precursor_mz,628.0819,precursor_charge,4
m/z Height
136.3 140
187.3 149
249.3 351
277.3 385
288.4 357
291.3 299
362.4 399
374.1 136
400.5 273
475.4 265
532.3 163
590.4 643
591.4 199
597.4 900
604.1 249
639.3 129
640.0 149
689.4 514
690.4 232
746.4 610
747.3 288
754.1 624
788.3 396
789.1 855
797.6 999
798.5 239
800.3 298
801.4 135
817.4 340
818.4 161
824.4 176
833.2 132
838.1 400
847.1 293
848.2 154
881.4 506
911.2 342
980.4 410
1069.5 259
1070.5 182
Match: TIRYPDPLIHANDSVQVDIASGK
Conf.: 99%
Other candidates: none found
Error: +0.5 ppm; Share of listed intensity explained: 62%; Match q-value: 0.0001; Protein's organism: Drosophila melanogaster; Measured neutral mass: 2508.298 Da; Order taken from the database: T1-D6, P7-I9, N12-D13, S21-K23
Annotated peaks: 136.3 [imm(Y)], 187.3 [a2 or y2-NH3], 291.3 [y3], 362.4 [y4], 374.1 [b6 2+], 475.4 [y5], 532.3 [b14 3+], 590.4 [y6], 591.4 [y6 iso1], 604.1 [b10 2+], 639.3 [b11 2+], 689.4 [y7], 690.4 [y7 iso1], 746.4 [b6], 747.3 [b6 iso1], 754.1 [b13 2+], 797.6 [b14 2+], 800.3 [y8-NH3], 801.4 [y8-NH3 iso1], 817.4 [y8], 818.4 [y8 iso1], 838.1 [b15-H2O 2+], 847.1 [b15 2+], 911.2 [b16 2+], 1069.5 [b9], 1070.5 [b9 iso1]

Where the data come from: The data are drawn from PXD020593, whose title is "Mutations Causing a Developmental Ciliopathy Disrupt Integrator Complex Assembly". Species in the dataset: Drosophila melanogaster and Homo sapiens. The proteins were cleaved with trypsin. Acquisition instrument: Orbitrap Fusion. Expect fragment mass errors of up to 0.5 m/z.